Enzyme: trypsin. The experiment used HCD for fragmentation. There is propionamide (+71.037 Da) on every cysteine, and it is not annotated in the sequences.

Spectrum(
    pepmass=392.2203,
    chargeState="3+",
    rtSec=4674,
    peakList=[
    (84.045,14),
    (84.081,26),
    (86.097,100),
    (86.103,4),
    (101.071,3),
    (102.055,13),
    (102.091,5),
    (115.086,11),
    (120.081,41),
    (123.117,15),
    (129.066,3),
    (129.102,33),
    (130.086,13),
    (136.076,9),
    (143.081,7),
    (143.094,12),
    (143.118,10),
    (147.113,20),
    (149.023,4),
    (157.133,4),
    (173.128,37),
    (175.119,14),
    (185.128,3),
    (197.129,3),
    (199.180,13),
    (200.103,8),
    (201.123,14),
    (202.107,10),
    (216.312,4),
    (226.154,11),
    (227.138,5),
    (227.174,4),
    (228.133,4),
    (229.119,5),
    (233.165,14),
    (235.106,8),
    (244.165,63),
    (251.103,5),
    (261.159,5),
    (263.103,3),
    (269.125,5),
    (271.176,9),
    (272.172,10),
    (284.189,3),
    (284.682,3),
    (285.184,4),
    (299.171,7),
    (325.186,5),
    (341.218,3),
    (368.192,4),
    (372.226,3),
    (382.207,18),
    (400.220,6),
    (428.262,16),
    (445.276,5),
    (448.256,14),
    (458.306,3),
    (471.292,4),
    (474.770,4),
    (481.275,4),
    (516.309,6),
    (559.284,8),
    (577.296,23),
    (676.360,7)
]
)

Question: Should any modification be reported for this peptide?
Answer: None to report.

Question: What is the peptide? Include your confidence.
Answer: {"SIAAGVVEGFPK": "almost certain, 99%"}

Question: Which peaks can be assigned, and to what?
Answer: 147.113 y1+ | 244.165 y2+ | 448.256 y4+ | 577.296 y5+ | 676.360 y6+ | 201.123 b2+ | 400.220 b5+ | 129.102 y1-H2O+ | 130.086 y1-NH3+ | 226.154 y2-H2O+ | 227.138 y2-NH3+ | 559.284 y5-H2O+ | 325.186 b4-H2O+ | 382.207 b5-H2O+ | 481.275 b6-H2O+ | 173.128 a2+ | 372.226 a5+ | 101.071 AG-CO internal | 115.086 AA-CO internal | 129.066 AG internal | 143.081 AA internal | 157.133 IA-CO internal | 185.128 IA internal | 200.103 AAG internal | 228.133 AGV internal | 229.119 VE internal | 299.171 AAGV internal | 84.045 immonium E-H2O | 84.081 immonium K-NH3 | 86.097 immonium L/I | 102.055 immonium E | 120.081 immonium F